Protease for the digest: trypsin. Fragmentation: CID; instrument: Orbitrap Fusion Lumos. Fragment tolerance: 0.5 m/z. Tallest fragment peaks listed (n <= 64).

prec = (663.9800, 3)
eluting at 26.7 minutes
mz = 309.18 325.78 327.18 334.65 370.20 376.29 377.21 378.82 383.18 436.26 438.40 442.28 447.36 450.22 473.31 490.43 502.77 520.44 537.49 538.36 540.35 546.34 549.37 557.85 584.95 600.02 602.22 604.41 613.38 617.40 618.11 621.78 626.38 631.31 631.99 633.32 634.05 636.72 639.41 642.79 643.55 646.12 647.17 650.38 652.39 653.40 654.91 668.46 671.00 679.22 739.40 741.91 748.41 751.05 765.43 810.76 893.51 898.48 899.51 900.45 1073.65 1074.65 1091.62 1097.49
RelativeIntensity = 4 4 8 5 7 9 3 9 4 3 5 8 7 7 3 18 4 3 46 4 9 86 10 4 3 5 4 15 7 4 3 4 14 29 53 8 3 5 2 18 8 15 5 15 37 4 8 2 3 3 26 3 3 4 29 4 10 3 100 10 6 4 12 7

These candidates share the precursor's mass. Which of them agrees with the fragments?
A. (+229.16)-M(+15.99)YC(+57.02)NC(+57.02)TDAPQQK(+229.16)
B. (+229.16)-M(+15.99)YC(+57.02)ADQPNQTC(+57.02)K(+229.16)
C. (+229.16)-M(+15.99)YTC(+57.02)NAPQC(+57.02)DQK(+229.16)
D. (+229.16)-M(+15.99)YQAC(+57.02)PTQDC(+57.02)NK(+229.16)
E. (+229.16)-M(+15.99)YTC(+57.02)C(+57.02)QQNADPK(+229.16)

Final answer: D, (+229.16)-M(+15.99)YQAC(+57.02)PTQDC(+57.02)NK(+229.16). Matched b and y fragment ions: 5 for A, 6 for B, 5 for C, 17 for D and 4 for E.

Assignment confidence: secure, 99%
Explained peaks: y1 376.29 | y2 490.43 | y3 650.38 | y4 765.43 | y5 893.51 | y7 1091.62 | y7²⁺ 546.34 | y8²⁺ 626.38 | b2 540.35 | b3 668.46 | b4 739.40 | b5 899.51 | b7 1097.49 | b7²⁺ 549.37 | b8²⁺ 613.38 | b9²⁺ 671.00 | y4-NH3 748.41 | y7-H2O²⁺ 537.49 | b8-H2O²⁺ 604.41 | b5 M+1 900.45